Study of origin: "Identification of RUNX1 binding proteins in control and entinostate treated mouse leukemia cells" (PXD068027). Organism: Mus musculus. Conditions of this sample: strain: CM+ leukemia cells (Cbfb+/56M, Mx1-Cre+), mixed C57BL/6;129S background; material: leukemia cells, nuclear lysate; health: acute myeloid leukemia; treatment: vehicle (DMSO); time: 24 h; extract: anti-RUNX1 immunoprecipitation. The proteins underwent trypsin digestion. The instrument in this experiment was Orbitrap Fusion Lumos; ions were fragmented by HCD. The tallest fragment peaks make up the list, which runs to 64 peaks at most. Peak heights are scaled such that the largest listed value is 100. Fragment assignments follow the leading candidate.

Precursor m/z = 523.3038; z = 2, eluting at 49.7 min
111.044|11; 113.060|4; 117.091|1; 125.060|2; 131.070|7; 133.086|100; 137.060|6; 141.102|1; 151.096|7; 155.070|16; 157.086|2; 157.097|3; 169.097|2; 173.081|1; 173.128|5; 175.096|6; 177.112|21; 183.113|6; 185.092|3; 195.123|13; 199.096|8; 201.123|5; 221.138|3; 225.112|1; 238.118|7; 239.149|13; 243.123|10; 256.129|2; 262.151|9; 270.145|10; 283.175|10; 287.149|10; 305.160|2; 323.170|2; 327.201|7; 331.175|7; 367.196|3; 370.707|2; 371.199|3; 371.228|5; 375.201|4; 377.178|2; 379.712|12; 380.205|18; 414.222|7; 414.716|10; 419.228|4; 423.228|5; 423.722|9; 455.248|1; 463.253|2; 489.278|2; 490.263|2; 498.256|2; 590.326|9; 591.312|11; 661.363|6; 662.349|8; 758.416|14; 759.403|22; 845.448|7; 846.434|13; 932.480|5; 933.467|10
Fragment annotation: 173.13 is a2, 183.11 is b2-18, 201.12 is b2, 262.15 is y2, 489.28 is y4, 661.36 is y6
Interpretation: LSLATAINSR
Probability: 0.55
Other contenders: something unlisted, 0.45
Precursor neutral mass: 1044.593 Da